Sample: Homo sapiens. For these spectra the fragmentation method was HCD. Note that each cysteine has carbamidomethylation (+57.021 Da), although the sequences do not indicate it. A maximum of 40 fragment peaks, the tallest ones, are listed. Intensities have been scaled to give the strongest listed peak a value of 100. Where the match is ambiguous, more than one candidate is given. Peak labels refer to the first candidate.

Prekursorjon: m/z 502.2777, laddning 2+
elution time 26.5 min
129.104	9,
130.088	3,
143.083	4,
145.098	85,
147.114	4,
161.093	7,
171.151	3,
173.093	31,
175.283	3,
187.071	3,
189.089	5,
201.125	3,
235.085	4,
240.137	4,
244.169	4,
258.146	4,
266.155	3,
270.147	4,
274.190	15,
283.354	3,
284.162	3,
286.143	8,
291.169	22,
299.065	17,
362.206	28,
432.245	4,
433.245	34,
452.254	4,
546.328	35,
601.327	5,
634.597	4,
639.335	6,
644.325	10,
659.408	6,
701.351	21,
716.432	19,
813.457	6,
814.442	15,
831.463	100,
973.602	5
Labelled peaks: y1 +K (147.114), y3 +GS (291.169), y4 +A (362.206), y5 +A (433.245), y6 +L (546.328), y7 +L (659.408), y8 +G (716.432), y9 +D (831.463), b2 +TA (173.093), y1-H2O (129.104), y1-NH3 (130.088), y9-H2O (813.457), y9-NH3 (814.442), a2 (145.098), internal AA (143.083), internal AD (187.071), internal DGL (286.143)
ID: TADGLLAAGSK (0.99)
Modified residues: none; Elemental formula: C42H74N12O16; Monoisotopic mass: 1002.5346 Da; Error: +6.2 ppm; Share of listed intensity explained: 74%; Protein match: Guanine nucleotide-binding protein subunit beta-like protein 1 (GNB1L, Q9BYB4); Protein's organism: Homo sapiens; Observed mass: 1002.541 Da; Stretches of unproven order: T1-A2, G9-S10